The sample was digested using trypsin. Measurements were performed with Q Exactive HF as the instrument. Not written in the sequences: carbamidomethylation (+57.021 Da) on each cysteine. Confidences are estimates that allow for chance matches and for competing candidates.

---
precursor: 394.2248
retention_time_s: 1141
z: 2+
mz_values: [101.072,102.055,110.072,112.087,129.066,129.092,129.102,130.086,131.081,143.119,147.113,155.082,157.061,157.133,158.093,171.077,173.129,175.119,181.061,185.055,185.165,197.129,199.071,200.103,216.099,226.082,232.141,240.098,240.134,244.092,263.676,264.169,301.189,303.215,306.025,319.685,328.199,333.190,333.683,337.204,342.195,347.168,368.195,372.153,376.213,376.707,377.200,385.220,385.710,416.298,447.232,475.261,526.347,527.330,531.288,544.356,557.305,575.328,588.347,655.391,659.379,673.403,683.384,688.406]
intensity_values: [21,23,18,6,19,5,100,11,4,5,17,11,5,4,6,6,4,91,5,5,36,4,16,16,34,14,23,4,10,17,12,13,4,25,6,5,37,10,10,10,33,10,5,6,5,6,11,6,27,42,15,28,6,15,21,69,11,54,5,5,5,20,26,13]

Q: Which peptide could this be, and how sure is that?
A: GAAIKDGR 99%

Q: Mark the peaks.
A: 175.119 [y1], 475.261 [y4], 385.710 [precursor-NH3++], 232.141 [y2], 101.072 [a2], 129.066 [b2], 200.103 [b3], 347.168 [y3], 385.220 [precursor-H2O++], 158.093 [y1-NH3], 112.087 [imm R-NH3], 659.379 [y6], 588.347 [y5]

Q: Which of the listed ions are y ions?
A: y1, y2, y3, y4, y5 and y6.

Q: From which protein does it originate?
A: Partitioning defective 3 homolog B (PARD3B, Q8TEW8), residues 419 to 426.

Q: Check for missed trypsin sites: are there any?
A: Yes, 1; the enzyme did not cut after K5.